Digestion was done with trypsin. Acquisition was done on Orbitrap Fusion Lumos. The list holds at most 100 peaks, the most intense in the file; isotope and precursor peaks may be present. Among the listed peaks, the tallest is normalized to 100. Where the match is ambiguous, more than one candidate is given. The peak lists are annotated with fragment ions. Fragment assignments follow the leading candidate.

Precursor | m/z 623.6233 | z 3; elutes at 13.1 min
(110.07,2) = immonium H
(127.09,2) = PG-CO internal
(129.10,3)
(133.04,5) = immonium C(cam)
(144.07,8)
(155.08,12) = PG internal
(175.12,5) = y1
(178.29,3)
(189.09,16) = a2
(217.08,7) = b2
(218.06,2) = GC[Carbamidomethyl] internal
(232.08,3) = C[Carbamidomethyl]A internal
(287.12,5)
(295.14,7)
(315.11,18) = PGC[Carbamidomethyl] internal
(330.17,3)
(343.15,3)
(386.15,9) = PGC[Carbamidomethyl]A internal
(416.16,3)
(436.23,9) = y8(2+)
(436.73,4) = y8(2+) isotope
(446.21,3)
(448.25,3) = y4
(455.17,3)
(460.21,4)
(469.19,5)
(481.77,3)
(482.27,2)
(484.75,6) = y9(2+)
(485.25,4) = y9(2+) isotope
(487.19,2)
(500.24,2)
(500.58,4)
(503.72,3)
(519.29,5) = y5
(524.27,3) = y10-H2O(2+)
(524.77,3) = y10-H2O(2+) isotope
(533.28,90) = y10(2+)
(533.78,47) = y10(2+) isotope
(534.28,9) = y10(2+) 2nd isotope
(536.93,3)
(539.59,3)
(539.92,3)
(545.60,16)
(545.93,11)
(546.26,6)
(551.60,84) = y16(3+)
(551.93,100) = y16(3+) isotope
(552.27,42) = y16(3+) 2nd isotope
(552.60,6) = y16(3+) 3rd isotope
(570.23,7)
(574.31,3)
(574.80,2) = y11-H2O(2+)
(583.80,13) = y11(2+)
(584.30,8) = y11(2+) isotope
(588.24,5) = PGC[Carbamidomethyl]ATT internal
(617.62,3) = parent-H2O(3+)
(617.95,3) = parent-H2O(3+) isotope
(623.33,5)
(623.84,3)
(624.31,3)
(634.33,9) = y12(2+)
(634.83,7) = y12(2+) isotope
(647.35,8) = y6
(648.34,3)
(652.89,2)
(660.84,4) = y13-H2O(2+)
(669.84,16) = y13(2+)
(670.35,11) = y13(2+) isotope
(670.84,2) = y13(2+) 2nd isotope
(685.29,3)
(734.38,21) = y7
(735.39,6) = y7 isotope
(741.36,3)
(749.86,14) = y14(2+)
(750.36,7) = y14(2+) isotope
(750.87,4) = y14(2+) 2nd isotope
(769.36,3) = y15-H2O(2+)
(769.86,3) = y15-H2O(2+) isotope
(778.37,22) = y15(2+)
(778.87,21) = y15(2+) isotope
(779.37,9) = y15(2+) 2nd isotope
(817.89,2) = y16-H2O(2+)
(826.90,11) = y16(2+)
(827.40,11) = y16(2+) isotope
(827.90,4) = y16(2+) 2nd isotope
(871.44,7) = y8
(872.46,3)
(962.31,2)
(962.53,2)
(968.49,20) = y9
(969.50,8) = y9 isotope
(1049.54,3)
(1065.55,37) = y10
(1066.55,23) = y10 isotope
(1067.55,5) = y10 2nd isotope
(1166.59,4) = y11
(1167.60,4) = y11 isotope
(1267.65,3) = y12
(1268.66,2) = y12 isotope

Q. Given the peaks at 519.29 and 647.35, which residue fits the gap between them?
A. For a gap of 128.06, the match is glutamine (Q), with residue mass 128.06.

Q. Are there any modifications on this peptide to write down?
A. Yes, as follows: carbamidomethylation on C5.

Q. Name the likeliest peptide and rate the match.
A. DTPGC[Carbamidomethyl]ATTPPHSQASSVR (confidence 99%)